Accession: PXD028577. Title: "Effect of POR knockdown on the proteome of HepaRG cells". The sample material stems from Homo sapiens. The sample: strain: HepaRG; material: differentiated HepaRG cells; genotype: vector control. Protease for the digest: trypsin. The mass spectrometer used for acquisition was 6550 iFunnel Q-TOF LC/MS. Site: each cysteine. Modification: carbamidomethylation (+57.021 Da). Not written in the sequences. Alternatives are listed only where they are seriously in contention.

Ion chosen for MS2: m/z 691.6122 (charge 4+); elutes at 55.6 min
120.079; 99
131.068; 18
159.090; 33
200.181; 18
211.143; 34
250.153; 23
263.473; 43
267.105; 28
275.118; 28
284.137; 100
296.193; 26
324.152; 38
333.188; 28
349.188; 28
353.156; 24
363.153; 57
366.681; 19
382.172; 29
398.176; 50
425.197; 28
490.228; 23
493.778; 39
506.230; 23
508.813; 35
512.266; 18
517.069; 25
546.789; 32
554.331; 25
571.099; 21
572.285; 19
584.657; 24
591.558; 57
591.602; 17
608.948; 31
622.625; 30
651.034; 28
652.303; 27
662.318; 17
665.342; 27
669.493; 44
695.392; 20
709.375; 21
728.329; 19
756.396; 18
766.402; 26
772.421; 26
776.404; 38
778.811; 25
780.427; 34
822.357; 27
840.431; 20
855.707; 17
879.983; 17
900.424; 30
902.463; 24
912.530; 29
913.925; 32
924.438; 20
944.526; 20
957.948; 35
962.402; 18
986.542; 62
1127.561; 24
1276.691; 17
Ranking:
1. HEPIGVCGQIIPWNFPLVM(+15.99)LIWK (tentative, 60%)
Neutral mass: 2762.420 Da
Marked peaks: 333.188 [y(2)]; 1276.691 [y(10)]; 780.427 [y(12)^2]; 267.105 [b(2)]; 120.079 [imm(F)]; 159.090 [imm(W)]